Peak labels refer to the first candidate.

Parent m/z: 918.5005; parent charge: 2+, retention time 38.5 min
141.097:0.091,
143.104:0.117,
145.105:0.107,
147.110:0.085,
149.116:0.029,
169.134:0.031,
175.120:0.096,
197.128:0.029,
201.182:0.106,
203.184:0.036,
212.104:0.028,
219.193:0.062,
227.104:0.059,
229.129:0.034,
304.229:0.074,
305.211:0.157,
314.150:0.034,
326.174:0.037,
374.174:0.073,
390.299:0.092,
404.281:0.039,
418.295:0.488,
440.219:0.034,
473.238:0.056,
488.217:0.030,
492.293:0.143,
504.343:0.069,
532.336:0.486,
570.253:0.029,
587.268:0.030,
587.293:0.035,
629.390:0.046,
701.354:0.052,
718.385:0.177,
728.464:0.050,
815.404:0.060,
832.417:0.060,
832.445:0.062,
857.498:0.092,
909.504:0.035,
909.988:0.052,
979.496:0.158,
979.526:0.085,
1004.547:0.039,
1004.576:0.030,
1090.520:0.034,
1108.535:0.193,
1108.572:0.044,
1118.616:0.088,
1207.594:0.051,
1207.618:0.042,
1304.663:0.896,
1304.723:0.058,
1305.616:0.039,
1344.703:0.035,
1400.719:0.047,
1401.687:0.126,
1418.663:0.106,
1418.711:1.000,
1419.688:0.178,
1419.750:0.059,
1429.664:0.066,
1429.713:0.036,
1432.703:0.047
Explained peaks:
m/z 169.134: internal-PV-28
m/z 175.120: y1
m/z 197.128: internal-PV
m/z 212.104: internal-NP
m/z 227.104: internal-PE
m/z 229.129: y2-17
m/z 305.211: intact tag
m/z 326.174: internal-PVE
m/z 390.299: a1
m/z 418.295: b1
m/z 473.238: internal-PVEF
m/z 488.217: internal-EFNP
m/z 492.293: y4
m/z 504.343: a2
m/z 532.336: b2
m/z 629.390: b3
m/z 701.354: y6-17
m/z 718.385: y6
m/z 728.464: b4
m/z 815.404: y7-17
m/z 832.445: y7
m/z 857.498: b5
m/z 909.504: parent-18(2+)
m/z 909.988: parent-17(2+)
m/z 979.496: y8
m/z 1004.576: b6
m/z 1090.520: y9-18
m/z 1108.535: y9
m/z 1118.616: b7
m/z 1207.618: y10
m/z 1304.663: y11
m/z 1344.703: b9
m/z 1400.719: y12-18
m/z 1401.687: y12-17
m/z 1418.711: y12
Candidate: [iTRAQ8plex]-INPVEFNPEFVAR
Certainty: near certain
Formula: C78[13C]7H130N21[15N]O23
Intensity explained: 73%
Bonds covered: 9 of 12
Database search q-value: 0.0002
From protein: Multifunctional methyltransferase subunit TRM112-like protein (Trmt112, Q9DCG9)
Position in protein: 32-44
Protein's organism: Mus musculus
Neutral mass: 1834.986 Da
Order not shown by the fragments: P8-E9, F10-A12

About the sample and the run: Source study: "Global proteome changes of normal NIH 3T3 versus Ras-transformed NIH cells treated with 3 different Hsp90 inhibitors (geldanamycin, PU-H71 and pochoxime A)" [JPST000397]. The biological source of the sample is Mus musculus. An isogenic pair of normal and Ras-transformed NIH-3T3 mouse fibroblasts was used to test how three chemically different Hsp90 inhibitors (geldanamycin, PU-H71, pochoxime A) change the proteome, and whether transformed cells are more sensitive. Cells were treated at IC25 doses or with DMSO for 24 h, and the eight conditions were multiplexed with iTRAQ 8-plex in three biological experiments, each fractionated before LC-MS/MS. Recorded for this sample: material: cultured fibroblast cells; time: 24 h treatment; medium: DMEM with 10% fetal bovine serum; mixed in run: normal NIH-3T3 and Ras-transformed NIH-3T3 cells treated with vehicle (DMSO), geldanamycin, PU-H71 or pochoxime A. Protease used: trypsin. The experiment used TripleTOF 5600 as its mass spectrometer.